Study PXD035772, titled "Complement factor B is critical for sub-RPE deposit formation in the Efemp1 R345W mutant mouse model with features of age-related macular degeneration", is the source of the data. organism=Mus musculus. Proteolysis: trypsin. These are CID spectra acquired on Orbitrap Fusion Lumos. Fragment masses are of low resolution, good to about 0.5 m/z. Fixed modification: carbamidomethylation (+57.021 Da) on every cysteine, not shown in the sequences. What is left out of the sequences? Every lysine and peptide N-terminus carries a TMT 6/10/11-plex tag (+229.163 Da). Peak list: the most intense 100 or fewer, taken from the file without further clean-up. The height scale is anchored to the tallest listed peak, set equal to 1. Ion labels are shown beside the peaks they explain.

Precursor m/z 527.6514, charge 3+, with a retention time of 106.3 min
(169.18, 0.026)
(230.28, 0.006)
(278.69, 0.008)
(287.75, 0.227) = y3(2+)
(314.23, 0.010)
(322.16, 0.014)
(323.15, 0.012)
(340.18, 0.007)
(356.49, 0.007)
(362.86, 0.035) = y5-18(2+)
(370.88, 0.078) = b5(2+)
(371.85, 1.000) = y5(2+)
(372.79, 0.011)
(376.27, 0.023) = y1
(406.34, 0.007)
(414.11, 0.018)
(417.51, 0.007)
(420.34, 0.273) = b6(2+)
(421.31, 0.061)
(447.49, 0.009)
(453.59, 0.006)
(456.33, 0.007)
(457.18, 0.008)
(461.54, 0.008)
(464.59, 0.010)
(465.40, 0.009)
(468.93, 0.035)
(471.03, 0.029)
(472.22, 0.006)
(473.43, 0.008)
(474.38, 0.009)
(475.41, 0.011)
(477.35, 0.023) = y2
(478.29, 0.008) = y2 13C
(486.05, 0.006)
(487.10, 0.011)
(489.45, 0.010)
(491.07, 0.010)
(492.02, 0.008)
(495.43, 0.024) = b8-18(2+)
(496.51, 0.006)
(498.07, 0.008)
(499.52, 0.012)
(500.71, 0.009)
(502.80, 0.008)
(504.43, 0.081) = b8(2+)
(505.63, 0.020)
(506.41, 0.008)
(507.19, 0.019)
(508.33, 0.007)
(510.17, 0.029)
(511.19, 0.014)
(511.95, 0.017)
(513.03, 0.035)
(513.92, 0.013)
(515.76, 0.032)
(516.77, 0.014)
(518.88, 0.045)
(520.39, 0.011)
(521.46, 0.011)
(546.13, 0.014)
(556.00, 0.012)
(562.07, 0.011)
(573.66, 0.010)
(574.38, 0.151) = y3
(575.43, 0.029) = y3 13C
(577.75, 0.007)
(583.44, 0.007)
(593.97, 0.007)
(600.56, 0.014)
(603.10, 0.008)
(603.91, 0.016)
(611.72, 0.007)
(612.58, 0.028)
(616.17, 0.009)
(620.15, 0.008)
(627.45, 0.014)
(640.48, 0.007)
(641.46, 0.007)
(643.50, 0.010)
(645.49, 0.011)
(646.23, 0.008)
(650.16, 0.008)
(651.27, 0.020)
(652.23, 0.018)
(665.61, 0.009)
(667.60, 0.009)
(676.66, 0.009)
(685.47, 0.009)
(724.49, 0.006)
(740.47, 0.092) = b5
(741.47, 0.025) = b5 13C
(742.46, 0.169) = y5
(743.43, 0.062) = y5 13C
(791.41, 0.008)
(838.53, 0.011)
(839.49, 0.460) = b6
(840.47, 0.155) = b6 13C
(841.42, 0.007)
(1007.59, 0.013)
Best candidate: GQDPLVPAPTK - very high, 99%
PTMs: only the fixed ones
Molecular formula: C66[13C]8H123N15[15N]2O20
Calculated mass: 1579.9339 Da
Precursor error: -1.0 ppm
Bonds covered: 5 of 10
Protein match: Microtubule-associated protein 6 (Map6, Q7TSJ2)
Protein positions: 852-862
Protein's organism: Mus musculus
Neutral mass: 1579.932 Da
Order not shown by the fragments: G1-L5, P7-A8